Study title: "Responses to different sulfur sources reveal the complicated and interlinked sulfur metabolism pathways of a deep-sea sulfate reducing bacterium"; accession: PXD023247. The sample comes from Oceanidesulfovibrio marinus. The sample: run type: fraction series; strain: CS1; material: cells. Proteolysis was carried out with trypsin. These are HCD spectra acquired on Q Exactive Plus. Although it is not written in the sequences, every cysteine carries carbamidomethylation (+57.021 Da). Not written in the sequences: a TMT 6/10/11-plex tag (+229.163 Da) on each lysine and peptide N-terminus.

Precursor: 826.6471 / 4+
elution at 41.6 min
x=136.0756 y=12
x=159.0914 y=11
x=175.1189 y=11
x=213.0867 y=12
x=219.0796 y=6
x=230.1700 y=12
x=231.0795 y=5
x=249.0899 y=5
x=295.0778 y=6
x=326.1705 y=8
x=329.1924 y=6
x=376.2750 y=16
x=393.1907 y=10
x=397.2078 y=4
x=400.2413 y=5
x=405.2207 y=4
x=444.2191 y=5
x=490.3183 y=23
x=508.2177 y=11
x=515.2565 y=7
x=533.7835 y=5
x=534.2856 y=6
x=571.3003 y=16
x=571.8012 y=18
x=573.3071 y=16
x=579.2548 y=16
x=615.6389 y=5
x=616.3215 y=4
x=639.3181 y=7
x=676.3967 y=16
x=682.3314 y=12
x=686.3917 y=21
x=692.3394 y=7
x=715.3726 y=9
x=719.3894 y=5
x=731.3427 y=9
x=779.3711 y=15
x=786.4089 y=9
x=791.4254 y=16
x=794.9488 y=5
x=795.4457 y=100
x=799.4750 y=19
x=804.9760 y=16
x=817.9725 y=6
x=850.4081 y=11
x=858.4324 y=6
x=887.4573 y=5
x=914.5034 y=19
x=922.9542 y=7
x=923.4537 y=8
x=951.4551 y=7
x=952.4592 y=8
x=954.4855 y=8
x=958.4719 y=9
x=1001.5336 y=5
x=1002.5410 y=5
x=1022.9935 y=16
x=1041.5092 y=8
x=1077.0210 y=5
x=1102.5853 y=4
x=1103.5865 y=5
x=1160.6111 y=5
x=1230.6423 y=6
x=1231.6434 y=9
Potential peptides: {"DVEVHLFRPDYDEAEM(ox)ASYDWNK": 0.99}
Modifications: oxidation on M16; Monoisotopic mass: 3302.5596 Da; Precursor mass error: -0.1 ppm; Intensity explained: 33%; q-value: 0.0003; Source protein: Uncharacterized protein (DQK91_07170, A0A6P1ZM83); Location: 32-54; Organism: Oceanidesulfovibrio marinus; Measured neutral mass: 3302.559 Da; Order taken from the database: D1-E3, V4-H5, L6-D10, A17-S18
Peak annotations:
mz,ion
376.2750,y1 +K
490.3183,y2 +N
676.3967,y3 +W
791.4254,y4 +D
954.4855,y5 +Y
573.3071,b3 +DVE
405.2207,b5²⁺ +VH
719.3894,b10²⁺
534.2856,b11³⁺ +Y
858.4324,b12²⁺ +D
922.9542,b13²⁺ +E
615.6389,b13³⁺
958.4719,b14²⁺ +A
639.3181,b14³⁺
1022.9935,b15²⁺ +E
682.3314,b15³⁺
731.3427,b16³⁺ +M(ox)
136.0756,immonium Y
159.0914,immonium W
230.1700,intact tag
923.4537,b13²⁺+i